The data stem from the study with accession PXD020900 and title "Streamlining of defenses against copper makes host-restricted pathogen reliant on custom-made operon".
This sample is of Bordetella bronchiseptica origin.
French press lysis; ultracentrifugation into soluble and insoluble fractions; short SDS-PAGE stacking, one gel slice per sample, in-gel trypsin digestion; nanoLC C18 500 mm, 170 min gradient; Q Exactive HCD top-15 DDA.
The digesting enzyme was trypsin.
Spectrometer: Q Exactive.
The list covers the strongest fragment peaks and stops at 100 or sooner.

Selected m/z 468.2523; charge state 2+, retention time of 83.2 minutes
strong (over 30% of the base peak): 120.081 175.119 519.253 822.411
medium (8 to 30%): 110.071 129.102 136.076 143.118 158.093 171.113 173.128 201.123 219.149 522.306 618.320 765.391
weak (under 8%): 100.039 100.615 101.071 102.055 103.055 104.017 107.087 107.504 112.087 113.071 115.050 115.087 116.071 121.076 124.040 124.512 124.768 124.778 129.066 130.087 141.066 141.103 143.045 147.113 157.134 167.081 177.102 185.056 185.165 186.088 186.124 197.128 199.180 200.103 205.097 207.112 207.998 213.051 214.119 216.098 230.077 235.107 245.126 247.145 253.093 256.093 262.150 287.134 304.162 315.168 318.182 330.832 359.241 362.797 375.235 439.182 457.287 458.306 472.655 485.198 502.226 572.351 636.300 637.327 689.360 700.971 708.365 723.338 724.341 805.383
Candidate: IGFVNTER
How sure: confident
Alternatives: nothing close
PTMs: none; Molecular formula: C41H66N12O13; Calculated monoisotopic mass: 934.4872 Da; Precursor error: +3.0 ppm; Share of listed intensity explained: 59%; Backbone bonds with an ion: 6 of 7; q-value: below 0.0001; Stretches of unproven order: N5-T6
Peak assignments:
102.055	imm. E
112.087	imm. R-NH3
120.081	imm. F
143.118	a2
158.093	y1-NH3
171.113	b2
175.119	y1
177.102	int(GF-CO)
186.124	int(VN-CO)
205.097	int(GF)
214.119	int(VN)
216.098	int(NT)
219.149	int(FV-CO)
247.145	int(FV)
287.134	y2-NH3
304.162	y2
315.168	int(VNT)
318.182	b3
502.226	y4-NH3
519.253	y4
618.320	y5
765.391	y6
805.383	y7-NH3
822.411	y7